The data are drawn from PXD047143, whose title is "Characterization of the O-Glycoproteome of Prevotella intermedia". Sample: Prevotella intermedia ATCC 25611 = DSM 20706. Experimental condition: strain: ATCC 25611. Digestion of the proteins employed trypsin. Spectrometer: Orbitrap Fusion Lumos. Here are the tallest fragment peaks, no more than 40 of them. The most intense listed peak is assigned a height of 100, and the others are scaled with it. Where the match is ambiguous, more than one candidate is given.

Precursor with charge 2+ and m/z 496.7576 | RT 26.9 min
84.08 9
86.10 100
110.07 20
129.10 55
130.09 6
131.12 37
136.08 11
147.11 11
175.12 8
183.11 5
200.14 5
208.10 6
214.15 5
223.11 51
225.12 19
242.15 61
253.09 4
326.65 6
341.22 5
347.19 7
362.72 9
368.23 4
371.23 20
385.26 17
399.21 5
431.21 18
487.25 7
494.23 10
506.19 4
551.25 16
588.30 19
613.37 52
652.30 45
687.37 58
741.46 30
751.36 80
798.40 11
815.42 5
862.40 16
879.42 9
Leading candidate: IQVTGM(ox)AEK 99%
Modified residues: oxidation on M6
Formula: C41H73N11O15S
Explained intensity: 65%
Cleavages seen: 7 of 8
Residues the ladder does not order: A7-E8
Peaks accounted for: y1 (147.11), y3 (347.19), y4 (494.23), y5 (551.25), y6 (652.30), y6++ (326.65), y7 (751.36), y8 (879.42), b2 (242.15), b3 (341.22), y1-H2O (129.10), y1-NH3 (130.09), y5-CH4SO (487.25), y6-CH4SO (588.30), y7-CH4SO (687.37), y8-CH4SO (815.42), y8-NH3 (862.40), y8-H2O++ (431.21), b2-NH3 (225.12), a2 (214.15), immonium K-NH3 (84.08), immonium L/I (86.10)